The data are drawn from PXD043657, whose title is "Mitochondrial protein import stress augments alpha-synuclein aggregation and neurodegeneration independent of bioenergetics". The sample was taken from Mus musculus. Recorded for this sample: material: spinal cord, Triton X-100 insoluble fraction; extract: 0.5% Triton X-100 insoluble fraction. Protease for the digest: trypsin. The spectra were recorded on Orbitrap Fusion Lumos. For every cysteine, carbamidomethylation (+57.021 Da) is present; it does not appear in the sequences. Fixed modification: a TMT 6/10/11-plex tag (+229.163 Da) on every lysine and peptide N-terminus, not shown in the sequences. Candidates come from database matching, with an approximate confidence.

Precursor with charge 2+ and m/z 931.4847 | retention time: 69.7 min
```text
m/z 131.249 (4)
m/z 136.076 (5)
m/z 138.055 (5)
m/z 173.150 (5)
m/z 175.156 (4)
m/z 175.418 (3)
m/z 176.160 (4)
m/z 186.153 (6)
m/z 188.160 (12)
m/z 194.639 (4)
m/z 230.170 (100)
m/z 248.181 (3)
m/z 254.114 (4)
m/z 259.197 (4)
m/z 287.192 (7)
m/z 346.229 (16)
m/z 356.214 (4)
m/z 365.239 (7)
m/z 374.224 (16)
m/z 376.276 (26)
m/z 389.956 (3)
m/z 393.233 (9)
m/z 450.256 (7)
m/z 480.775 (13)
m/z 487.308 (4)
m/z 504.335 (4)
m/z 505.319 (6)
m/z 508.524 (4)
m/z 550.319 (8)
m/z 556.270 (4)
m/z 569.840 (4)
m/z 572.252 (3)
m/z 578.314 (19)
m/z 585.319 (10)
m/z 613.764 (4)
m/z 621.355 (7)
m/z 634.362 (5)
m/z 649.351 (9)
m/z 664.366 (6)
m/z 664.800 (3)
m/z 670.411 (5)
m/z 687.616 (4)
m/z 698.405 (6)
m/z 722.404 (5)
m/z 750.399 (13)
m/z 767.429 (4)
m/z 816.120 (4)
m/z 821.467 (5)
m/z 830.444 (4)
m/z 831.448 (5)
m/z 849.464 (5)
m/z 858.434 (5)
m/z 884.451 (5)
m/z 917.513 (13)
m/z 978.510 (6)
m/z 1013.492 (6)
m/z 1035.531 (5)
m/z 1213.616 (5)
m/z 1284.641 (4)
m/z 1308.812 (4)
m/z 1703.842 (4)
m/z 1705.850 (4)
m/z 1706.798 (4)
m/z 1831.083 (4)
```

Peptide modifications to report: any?
No reportable modification.

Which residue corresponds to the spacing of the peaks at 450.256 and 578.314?
Measured gap 128.058 versus residue mass 128.059: a match to glutamine (Q).

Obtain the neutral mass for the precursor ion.
1860.955 Da, found by subtracting 1.00728 from the m/z and multiplying the difference by 2.

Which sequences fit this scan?
- YGQATVEGYCQK 99%

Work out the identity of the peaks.
136.076 = imm(Y); 230.170 = tag ion; 365.239 = a1; 376.276 = y1; 393.233 = b1; 450.256 = b2; 487.308 = y2-NH3; 504.335 = y2; 550.319 = a3; 578.314 = b3; 621.355 = a4; 649.351 = b4; 664.366 = y3; 722.404 = a5; 750.399 = b5; 821.467 = a6; 849.464 = b6; 884.451 = y5; 978.510 = b7; 1013.492 = y6; 1035.531 = b8; 1213.616 = y8; 1284.641 = y9

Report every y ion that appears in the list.
y1, y2, y3, y5, y6, y8 and y9.

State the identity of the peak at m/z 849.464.
Ion b6 is the peak at m/z 849.464: the first 6 residues (YGQATV), charge 1+.

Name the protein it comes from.
Phosphoacetylglucosamine mutase (Pgm3, Q9CYR6), residues 175 to 186.